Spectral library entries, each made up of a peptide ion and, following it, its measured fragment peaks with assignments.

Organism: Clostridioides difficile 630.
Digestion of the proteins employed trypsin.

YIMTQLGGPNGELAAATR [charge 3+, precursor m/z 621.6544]
(418.241,12) <y4>
(489.278,33) <y5>
(602.362,73) <y6>
(607.284,6)
(619.291,7) <b5-H2O>
(625.294,7)
(637.302,9) <b5>
(694.352,14)
(713.396,5) <y7-H2O>
(715.348,10)
(731.400,34) <y7>
(732.374,18) <b6-H2O>
(750.387,16) <b6>
(788.427,48) <y8>
(789.390,5) <b7-H2O>
(793.421,16)
(829.392,7)
(846.419,14) <b8-H2O>
(867.433,20)
(885.445,6) <y9-NH3>
(902.473,13) <y9>
(906.506,9)
(981.511,15) <y10-H2O>
(999.521,19) <y10>
(1020.552,21)
(1038.535,14) <y11-H2O>
(1056.546,15) <y11>
(1075.524,5) <b10>
(1095.552,36) <y12-H2O>
(1113.565,44) <y12>
(1208.638,29) <y13-H2O>
(1209.526,7)
(1215.530,7)
(1226.553,57)
(1226.650,6) <y13>
(1226.662,13)
(1243.582,37) <b12-H2O>
(1244.571,100) <b12-NH3>
(1261.585,58) <b12>
(3079.705,6)
Reliability: 99%

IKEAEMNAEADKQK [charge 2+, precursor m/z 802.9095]
(403.268,2) <y3>
(541.921,3)
(542.257,2)
(571.314,1) <b5>
(589.334,3) <y5>
(702.354,3) <b6>
(789.412,5) <y7>
(903.460,8) <y8>
(1016.482,10) <b9>
(1034.505,16) <y9>
(1163.544,7) <y10>
(1202.546,50) <b11>
(1234.586,24) <y11>
(1328.601,8)
(1330.648,13) <b12>
(1345.613,3) <y12-H2O>
(1345.622,25)
(1363.620,27) <y12>
(1458.695,7) <b13>
(1586.789,22)
(1604.805,100) <precursor>
(1623.743,5)
(2747.693,9)
Reliability: 99%

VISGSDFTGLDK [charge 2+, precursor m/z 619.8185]
(533.292,2) <y5>
(583.306,2)
(671.335,10)
(673.376,1)
(680.362,11) <y6>
(683.368,1)
(701.358,1)
(715.350,1)
(723.369,2)
(729.318,1)
(739.334,2)
(747.333,4)
(751.371,2)
(755.314,2)
(765.340,2)
(771.401,10)
(795.386,3) <y7>
(803.413,1)
(862.360,1)
(880.366,2)
(882.419,4) <y8>
(923.463,3)
(935.458,5)
(939.442,7) <y9>
(991.483,7)
(1008.460,8) <y10-H2O>
(1026.468,100) <y10>
(2041.852,2)
Reliability: 99%